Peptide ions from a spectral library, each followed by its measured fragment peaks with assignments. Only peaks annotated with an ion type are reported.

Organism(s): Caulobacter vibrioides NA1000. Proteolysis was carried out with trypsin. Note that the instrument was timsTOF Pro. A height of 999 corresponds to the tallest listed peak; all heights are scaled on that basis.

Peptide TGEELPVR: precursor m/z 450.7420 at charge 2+
288.1162   85 b3
316.1156   123 int(GEE)
354.2155   104 y3-NH3
371.2383   722 y3
417.1625   201 b4
484.3213   241 y4
512.2363   63 b5-H2O
595.3660   174 y5-H2O
613.3702   416 y5
742.4109   765 y6
781.4193   225 y7-H2O
799.4312   999 y7
ID confidence: 0.99

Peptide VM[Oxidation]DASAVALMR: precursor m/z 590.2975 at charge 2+
247.1131   86 b2
263.0691   56 int(M[Oxidation]D)
329.1798   37 int(ASAV)
334.1054   57 int(M[Oxidation]DA)
362.1336   157 b3
419.2416   88 y3
433.1750   84 b4
473.2495   38 y4-NH3
490.2832   377 y4
502.2003   38 b5-H2O
540.7651   55 y10++
558.2946   547 parent-CH4SO++
581.7872   55 parent-NH3++
660.3873   632 y6
672.2990   46 b7-H2O
747.4213   745 y7
818.4528   308 y8
933.4840   999 y9
1080.5275   117 y10
ID confidence: 0.99